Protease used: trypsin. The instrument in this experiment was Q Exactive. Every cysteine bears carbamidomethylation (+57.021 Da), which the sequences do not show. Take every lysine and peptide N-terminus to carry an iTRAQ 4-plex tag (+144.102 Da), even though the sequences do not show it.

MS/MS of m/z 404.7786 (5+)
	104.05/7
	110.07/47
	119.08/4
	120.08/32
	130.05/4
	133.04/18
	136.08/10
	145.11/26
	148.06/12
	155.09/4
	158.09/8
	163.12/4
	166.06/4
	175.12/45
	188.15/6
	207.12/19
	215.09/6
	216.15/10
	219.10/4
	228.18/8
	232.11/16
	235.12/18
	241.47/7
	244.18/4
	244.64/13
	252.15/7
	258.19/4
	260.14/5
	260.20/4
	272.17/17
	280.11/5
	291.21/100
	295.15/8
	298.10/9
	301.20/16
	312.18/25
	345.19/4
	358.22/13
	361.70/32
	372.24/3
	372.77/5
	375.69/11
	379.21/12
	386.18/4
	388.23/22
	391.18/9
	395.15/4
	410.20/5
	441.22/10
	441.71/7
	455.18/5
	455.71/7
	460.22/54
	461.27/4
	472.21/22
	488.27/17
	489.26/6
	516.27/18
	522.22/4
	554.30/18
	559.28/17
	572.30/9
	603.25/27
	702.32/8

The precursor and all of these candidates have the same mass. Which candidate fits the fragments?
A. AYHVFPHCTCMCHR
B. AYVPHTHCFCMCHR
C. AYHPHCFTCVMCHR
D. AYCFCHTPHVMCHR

The answer is C.

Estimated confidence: very strong, 99%
Interpreted peaks: 175.12: y1+ +R | 312.18: y2+ +H | 472.21: y3+ +C | 603.25: y4+ +M | 702.32: y5+ +V | 216.15: b1+ +A | 379.21: b2+ +Y | 516.27: b3+ +H | 375.69: b5++ +PH | 455.71: b6++ +C | 158.09: y1-NH3+ | 295.15: y2-NH3+ | 455.18: y3-NH3+ | 188.15: a1+ | 488.27: a3+ | 395.15: int PHC | 104.05: imm(M) | 110.07: imm(H) | 120.08: imm(F) | 133.04: imm(C(cam)) | 136.08: imm(Y) | 145.11: tag ion